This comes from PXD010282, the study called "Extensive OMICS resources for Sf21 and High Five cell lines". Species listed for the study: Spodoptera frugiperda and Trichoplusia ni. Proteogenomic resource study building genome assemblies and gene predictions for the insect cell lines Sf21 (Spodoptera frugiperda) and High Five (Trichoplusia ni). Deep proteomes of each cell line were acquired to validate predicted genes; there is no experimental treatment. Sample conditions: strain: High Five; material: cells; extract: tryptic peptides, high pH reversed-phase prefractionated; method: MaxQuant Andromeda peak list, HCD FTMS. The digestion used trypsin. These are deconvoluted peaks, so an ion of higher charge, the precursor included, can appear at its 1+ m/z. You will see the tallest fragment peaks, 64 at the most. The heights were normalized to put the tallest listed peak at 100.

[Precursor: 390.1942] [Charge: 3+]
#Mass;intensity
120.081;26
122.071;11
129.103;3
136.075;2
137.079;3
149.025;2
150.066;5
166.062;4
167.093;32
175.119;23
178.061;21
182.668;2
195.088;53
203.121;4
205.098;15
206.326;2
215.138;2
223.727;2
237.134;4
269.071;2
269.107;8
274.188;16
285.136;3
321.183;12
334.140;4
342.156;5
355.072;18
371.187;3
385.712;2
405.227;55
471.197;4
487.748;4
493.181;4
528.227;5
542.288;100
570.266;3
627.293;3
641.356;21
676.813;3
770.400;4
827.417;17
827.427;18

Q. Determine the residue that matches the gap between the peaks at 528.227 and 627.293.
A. Taking the difference yields 99.066, in agreement with valine (V), residue mass 99.068.

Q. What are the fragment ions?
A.
y(1) 175.119
y(2) 274.188
y(3) 405.227
y(3)++ 203.121
y(4) 542.288
y(5) 641.356
y(5)++ 321.183
y(6) 770.400
y(7) 827.417
y(8)++ 487.748
y(9)+++ 371.187
b(2) 195.088
b(3) 342.156
b(5) 528.227
b(6) 627.293
a(2) 167.093
FG internal 205.098
VH internal 237.134
HM internal 269.107
HF internal 285.136
FGE internal 334.140
HFGE internal 471.197
immonium F 120.081

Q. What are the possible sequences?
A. GHFGEVHMVR
Conf.: 99%